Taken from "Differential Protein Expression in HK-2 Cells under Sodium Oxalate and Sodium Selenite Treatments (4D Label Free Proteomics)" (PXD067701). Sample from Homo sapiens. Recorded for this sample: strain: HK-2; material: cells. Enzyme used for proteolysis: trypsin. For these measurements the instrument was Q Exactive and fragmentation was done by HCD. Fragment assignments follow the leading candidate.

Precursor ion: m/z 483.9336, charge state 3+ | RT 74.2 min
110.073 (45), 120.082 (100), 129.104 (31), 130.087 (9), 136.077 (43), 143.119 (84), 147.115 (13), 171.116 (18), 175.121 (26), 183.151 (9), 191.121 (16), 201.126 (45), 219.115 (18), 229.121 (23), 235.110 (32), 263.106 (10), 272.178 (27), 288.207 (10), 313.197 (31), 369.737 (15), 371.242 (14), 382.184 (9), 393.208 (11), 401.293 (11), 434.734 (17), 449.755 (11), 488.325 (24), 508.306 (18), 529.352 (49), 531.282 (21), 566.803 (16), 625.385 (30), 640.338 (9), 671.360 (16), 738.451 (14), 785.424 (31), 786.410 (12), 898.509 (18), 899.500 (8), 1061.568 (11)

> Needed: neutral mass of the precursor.
Using (m/z − 1.00728) × 3, the mass is 1448.779 Da.

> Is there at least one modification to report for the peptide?
No, none.

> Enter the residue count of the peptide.
12 residues in total.

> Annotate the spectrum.
175.121 is y1 +R | 272.178 is y2 +P | 371.242 is y3 +V | 508.306 is y4 +H | 671.360 is y5 +Y | 785.424 is y6 +N | 393.208 is y6^2+ | 898.509 is y7 +L | 449.755 is y7^2+ | 1061.568 is y8 +Y | 531.282 is y8^2+ | 566.803 is y9^2+ +A | 640.338 is y10^2+ +F | 171.116 is b2 +GI | 143.119 is a2 | 191.121 is internal FA-CO | 219.115 is internal FA | 235.110 is internal AY | 110.073 is imm. H | 120.082 is imm. F | 136.077 is imm. Y

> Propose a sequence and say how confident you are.
GIFAYLNYHVPR - 0.99

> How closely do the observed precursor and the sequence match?
The deviation from the calculated m/z of 483.9261 is +15.5 ppm.